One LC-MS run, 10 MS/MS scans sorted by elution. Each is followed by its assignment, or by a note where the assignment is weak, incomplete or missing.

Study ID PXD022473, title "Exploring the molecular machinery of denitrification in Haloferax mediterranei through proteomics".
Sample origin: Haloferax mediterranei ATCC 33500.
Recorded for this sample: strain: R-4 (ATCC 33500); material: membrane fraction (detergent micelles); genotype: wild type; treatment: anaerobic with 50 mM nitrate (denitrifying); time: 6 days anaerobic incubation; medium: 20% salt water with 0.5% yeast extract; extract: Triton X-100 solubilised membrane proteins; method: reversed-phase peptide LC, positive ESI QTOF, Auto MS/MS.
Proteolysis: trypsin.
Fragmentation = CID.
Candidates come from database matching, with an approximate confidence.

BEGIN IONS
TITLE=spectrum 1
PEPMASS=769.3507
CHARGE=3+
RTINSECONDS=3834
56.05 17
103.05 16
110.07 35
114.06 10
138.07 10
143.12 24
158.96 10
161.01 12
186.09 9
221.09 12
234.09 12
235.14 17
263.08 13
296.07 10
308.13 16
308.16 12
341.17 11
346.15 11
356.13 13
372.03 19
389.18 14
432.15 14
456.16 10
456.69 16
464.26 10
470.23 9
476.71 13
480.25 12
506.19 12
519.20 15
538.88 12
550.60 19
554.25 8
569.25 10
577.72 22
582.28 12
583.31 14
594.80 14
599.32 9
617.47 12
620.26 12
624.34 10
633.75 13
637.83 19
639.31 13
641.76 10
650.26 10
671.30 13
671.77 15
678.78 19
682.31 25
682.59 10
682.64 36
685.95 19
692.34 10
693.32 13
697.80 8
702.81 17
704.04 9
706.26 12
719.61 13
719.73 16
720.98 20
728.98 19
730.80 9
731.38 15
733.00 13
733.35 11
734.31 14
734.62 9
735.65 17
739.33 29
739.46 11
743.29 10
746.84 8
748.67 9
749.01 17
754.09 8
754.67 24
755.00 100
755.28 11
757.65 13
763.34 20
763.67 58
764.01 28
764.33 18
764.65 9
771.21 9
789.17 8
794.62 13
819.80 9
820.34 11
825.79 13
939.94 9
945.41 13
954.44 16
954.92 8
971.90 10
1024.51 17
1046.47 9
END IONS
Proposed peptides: unidentified

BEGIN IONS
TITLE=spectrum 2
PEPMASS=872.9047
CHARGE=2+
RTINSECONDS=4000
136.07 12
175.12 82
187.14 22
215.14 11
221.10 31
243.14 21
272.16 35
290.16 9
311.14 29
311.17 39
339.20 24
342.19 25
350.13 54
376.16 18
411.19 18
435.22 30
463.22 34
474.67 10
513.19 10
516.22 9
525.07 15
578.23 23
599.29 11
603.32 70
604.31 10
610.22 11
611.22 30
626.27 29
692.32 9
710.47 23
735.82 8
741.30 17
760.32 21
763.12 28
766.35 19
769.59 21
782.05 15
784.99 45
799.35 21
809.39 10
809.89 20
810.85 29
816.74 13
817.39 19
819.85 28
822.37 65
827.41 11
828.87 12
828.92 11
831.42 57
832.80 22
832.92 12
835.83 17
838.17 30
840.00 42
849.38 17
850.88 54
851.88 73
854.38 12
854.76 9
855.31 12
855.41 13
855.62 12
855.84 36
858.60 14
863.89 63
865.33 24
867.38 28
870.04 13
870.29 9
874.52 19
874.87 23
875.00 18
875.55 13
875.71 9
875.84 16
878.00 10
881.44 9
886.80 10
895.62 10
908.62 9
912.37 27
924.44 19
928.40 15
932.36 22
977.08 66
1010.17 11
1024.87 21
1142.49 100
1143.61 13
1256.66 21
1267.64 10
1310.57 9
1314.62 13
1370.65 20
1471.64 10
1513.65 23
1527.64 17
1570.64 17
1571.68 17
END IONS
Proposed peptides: no reliable match

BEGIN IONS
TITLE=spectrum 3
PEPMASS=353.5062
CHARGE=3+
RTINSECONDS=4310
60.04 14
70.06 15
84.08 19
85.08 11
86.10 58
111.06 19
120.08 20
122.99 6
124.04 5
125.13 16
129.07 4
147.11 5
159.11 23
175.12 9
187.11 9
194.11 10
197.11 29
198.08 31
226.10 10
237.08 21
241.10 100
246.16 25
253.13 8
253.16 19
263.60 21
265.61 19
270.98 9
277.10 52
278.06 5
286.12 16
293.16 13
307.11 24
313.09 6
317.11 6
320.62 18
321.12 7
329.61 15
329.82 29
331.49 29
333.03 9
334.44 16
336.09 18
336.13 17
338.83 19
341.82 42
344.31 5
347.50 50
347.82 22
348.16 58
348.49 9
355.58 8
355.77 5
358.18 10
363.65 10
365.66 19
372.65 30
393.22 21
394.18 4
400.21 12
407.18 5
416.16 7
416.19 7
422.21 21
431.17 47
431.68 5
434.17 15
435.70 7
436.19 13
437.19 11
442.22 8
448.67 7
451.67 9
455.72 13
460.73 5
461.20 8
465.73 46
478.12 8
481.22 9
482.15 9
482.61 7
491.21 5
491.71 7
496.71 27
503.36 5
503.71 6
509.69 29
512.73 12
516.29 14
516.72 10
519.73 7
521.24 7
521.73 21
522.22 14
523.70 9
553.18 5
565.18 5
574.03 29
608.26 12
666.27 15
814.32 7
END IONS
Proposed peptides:
  QSLADLFAR with a potassium ion in place of a proton (+37.956 Da) (unlocalised) (prob. 30%)
Peak annotations:
ion	m/z
imm(L/I)	86.10
p-H2O+++	347.50
y_8++	465.73
b_2-H2O	198.08
y_2	246.16
y_3	393.22
y_7++	422.21
imm(F)	120.08
b_6	666.27
b_4	400.21
y_1	175.12

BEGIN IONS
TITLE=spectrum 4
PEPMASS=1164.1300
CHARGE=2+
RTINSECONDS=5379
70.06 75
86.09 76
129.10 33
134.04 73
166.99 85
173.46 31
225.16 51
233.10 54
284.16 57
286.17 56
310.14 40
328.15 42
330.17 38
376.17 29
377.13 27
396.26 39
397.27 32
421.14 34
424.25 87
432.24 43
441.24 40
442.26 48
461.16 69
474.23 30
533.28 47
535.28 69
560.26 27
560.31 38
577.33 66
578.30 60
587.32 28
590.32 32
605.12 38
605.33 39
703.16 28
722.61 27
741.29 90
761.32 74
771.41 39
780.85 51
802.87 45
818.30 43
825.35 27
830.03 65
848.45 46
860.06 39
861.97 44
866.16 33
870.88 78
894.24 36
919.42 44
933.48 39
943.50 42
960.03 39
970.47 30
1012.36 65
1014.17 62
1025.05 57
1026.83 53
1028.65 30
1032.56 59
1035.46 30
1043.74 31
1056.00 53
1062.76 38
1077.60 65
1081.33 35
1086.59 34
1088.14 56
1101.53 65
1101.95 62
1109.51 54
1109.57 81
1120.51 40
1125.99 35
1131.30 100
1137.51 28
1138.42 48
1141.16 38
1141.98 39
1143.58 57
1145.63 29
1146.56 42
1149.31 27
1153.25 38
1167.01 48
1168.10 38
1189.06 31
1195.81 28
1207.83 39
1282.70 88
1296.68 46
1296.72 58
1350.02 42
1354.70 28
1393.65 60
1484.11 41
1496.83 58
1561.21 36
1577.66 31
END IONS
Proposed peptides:
  GVATLYPETIHIVTLADTGVEK (prob. 75%)
Peak annotations:
ion	m/z
y_12	1282.70
b_5-H2O	424.25
imm(L/I)	86.09
imm(P)	70.06
a_6	577.33
y_10	1032.56
y_14	1496.83
b_5	442.26
y_5	533.28
y_16++	861.97
y_4	432.24
y_17++	943.50
y_9	933.48
b_6	605.33
y_11	1145.63
b_6-H2O	587.32

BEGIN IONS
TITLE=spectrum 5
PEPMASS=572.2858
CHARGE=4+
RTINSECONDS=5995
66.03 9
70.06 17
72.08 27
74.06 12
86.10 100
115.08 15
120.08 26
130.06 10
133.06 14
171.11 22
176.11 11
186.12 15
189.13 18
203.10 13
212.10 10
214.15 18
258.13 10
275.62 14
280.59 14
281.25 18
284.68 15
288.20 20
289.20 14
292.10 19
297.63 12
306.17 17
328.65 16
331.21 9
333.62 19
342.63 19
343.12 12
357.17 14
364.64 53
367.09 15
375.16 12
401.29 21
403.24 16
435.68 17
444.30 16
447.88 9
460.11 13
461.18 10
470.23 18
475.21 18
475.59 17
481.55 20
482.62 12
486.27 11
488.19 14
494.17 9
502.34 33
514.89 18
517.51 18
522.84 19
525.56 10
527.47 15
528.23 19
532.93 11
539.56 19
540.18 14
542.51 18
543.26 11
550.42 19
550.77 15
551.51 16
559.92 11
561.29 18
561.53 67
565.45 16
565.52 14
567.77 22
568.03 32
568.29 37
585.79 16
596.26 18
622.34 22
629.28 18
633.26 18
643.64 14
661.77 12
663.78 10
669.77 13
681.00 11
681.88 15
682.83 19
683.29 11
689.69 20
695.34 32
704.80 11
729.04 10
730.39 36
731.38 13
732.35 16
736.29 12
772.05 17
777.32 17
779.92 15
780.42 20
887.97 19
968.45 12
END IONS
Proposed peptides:
  TTIGTTDVSEVRDELETLIR plus a potassium ion in place of a proton (+37.956 Da), site not determined (prob. 35%)
Peak annotations:
ion	m/z
imm(L/I)	86.10
y_12++	730.39
y_4	502.34
p-NH3++++	568.03
y_18+++	695.34
imm(V)	72.08
p-H2O++++	567.77
y_3	401.29
y_2	288.20
y_13++ 13C	780.42
y_13++	779.92
b_2	203.10
y_19+++	729.04

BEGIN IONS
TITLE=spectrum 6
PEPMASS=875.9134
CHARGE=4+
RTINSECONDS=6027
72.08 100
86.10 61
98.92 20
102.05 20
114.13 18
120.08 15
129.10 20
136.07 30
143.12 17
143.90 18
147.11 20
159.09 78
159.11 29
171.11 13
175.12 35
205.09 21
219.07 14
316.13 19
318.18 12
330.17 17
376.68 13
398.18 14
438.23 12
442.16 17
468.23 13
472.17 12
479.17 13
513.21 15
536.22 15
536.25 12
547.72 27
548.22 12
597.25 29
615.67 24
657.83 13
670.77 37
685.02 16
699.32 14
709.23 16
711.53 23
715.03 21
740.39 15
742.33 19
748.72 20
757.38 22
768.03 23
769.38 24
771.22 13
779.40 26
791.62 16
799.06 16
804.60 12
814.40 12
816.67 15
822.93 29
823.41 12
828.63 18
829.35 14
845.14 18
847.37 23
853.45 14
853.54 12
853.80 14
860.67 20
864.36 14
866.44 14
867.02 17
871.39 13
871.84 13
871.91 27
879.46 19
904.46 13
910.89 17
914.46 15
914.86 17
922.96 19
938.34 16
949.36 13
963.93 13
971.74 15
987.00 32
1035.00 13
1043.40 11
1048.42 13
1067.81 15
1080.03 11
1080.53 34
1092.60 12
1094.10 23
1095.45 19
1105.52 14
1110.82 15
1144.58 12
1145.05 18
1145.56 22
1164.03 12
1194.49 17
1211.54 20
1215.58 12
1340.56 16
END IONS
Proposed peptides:
  AVQESHDEESVEWESLSELVNHIVSTHHDR as its M+2 isotope (prob. 50%)
Peak annotations:
ion	m/z
imm(V)	72.08
imm(W)	159.09
imm(L/I)	86.10
b_12++	670.77
y_1	175.12
y_18++ 13C	1080.53
y_17++	987.00
b_11-H2O++	597.25
b_10-H2O++	547.72
imm(E)	102.05
b_11	1211.54
a_2	143.12
b_11-NH3	1194.49
b_12	1340.56
b_9++	513.21
y_6++	376.68
y_11++	657.83
y_10	1215.58
b_10-NH3++	548.22
y_18++	1080.03

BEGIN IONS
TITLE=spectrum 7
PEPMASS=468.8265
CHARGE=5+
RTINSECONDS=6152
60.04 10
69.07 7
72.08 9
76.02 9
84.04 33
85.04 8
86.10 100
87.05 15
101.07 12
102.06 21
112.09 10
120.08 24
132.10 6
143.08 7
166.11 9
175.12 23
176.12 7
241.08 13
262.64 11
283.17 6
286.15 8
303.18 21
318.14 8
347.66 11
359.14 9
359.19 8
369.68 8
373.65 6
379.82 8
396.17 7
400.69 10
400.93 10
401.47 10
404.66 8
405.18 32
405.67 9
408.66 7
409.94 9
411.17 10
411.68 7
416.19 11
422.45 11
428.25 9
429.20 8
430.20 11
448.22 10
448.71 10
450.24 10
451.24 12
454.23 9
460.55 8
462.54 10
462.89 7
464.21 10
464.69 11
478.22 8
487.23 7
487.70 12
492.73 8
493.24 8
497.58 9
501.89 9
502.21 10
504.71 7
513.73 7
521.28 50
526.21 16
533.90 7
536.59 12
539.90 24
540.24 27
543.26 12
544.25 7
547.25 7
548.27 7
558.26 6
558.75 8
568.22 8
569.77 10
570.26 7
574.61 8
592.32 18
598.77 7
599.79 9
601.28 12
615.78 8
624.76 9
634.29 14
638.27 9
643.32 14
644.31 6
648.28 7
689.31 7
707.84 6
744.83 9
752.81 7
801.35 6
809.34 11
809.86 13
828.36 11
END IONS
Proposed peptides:
  EEFHGVEVQSLLDNIAAFQR and a calcium ion in place of two protons (+37.947 Da), position not fixed by the fragments (prob. 90%)
Peak annotations:
ion	m/z
imm(L/I)	86.10
y_4	521.28
imm(E-H2O)	84.04
imm(F)	120.08
y_1	175.12
y_2	303.18
a_1	102.06
y_5	592.32
y_11++	643.32
b_2-H2O	241.08
y_9++	543.26
b_7	828.36
b_14-H2O++	809.34
imm(R-NH3)	112.09
imm(S)	60.04
y_3	450.24
b_8++	464.21
internal VQSL	428.25
b_7-H2O++	405.67
y_10++	599.79
imm(V)	72.08
y_2-NH3	286.15
b_13-NH3++	752.81

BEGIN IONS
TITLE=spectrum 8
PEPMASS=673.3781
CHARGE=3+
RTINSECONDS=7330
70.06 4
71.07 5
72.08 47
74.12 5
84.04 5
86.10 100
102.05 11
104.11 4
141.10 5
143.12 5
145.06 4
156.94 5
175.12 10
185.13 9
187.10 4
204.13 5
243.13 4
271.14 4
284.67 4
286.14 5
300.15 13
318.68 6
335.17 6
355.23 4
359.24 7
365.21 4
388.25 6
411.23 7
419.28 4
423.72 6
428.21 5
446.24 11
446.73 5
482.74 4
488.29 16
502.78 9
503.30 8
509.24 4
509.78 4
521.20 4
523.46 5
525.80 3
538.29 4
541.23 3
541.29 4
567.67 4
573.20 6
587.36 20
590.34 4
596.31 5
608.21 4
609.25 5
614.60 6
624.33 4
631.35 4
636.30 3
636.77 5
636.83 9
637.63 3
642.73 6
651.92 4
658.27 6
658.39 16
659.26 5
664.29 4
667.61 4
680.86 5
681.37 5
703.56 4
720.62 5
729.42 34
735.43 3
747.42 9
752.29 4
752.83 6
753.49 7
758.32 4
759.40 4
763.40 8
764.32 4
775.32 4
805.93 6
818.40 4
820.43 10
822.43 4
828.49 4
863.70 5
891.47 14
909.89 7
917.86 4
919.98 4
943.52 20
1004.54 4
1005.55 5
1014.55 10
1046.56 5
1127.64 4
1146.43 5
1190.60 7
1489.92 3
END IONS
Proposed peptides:
  [Carbamyl]-TPHGTLLGALADVAAVELAR (prob. 50%)
Peak annotations:
ion	m/z
imm(L/I)	86.10
imm(V)	72.08
y_7	729.42
y_9	943.52
y_5	587.36
y_6	658.39
y_4	488.29
b_9	891.47
internal LAD	300.15
b_9++	446.24
imm(E)	102.05
y_10	1014.55
b_8	820.43
y_1	175.12
internal AL	185.13
b_10++	502.78
b_7	763.40
b_12	1190.60
y_3	359.24
imm(E-H2O)	84.04
internal ADV	286.14
b_10 13C	1005.55
b_14++	680.86
imm(P)	70.06
b_1	145.06
y_7++	365.21
internal EL	243.13
b_10	1004.54
y_8	828.49
y_11	1127.64

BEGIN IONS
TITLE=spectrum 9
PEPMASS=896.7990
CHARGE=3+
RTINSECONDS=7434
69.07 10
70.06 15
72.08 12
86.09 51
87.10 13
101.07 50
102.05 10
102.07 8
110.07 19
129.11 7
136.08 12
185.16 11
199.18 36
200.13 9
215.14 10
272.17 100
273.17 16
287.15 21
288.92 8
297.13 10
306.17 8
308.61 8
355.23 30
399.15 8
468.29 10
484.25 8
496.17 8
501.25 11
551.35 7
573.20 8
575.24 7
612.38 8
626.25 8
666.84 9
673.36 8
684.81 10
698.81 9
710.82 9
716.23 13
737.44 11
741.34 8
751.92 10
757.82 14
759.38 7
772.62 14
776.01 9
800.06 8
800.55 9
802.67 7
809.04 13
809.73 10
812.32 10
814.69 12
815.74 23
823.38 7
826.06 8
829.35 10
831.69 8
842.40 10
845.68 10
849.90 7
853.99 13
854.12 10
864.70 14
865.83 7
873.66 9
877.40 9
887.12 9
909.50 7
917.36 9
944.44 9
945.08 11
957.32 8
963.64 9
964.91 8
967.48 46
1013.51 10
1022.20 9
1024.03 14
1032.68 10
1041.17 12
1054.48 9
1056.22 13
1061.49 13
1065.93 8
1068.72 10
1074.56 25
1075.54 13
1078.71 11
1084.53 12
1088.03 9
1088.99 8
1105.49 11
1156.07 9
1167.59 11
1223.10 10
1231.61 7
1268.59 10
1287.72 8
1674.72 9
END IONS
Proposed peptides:
  IIQWTIPWIIANQNDFVINDPR + a sodium ion in place of a proton (+21.982 Da) (site open) (prob. 35%)
Peak annotations:
ion	m/z
y_2	272.17
imm(L/I)	86.09
imm(Q)	101.07
y_16++	967.48
a_2	199.18
b_3	355.23
y_18++	1074.56
imm(P)	70.06
y_17++	1024.03
imm(V)	72.08
y_19++	1167.59
y_4	501.25
b_6-H2O	737.44
y_20-NH3++	1223.10
imm(Q) 13C	102.07
y_20++	1231.61

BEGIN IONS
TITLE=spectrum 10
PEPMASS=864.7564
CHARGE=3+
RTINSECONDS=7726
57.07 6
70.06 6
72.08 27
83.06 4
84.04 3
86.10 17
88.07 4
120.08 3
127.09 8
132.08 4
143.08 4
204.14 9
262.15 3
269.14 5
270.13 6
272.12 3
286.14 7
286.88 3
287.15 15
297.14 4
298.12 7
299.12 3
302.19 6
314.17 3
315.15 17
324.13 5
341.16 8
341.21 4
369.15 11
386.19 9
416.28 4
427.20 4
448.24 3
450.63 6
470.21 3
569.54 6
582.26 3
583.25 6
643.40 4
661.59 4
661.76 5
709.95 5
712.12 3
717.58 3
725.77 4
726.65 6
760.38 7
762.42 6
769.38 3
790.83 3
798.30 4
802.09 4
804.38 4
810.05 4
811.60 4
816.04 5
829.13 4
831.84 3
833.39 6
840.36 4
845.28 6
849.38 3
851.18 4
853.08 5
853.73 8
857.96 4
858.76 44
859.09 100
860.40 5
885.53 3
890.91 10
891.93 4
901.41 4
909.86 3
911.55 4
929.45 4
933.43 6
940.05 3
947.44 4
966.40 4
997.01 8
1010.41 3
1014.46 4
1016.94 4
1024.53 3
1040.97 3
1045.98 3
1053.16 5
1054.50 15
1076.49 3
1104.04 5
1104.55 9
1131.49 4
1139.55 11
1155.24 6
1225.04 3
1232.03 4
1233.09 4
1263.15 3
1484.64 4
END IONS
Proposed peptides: unknown